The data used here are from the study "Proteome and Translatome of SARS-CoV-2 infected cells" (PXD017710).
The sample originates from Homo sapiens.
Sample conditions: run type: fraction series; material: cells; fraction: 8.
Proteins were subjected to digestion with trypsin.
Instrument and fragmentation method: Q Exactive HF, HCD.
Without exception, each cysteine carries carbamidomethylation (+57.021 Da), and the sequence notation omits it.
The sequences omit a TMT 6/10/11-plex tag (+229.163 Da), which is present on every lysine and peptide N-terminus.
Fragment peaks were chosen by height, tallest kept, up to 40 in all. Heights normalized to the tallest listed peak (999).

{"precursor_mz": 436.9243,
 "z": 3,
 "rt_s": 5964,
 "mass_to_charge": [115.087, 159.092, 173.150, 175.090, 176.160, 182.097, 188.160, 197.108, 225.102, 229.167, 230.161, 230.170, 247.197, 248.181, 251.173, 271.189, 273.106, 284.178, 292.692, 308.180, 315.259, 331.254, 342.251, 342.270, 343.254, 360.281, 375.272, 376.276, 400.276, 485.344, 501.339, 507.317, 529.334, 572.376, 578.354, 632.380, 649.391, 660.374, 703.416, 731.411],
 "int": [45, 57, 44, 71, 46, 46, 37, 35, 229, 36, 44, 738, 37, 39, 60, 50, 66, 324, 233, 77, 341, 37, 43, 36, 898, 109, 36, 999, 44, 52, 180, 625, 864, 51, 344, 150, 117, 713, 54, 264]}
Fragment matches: y1 +K = 376.28; y2 +M = 507.32; y3 +A = 578.35; y4 +A = 649.39; b1 +L = 343.25; b2 +W = 529.33; b3 +M = 660.37; b4 +A = 731.41; a1 = 315.26; a2 = 501.34; a3 = 632.38; a4 = 703.42; imm W = 159.09; tag ion = 230.17
Top candidate: LWMAAMK - very strong
Modifications: only the fixed ones; Elemental formula: C55[13C]8H103N11[15N]2O12S2; Mass error: +0.8 ppm; Matched intensity: 77%; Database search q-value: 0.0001; Organism: Homo sapiens; Observed mass: 1307.751 Da; Residues the ladder does not order: none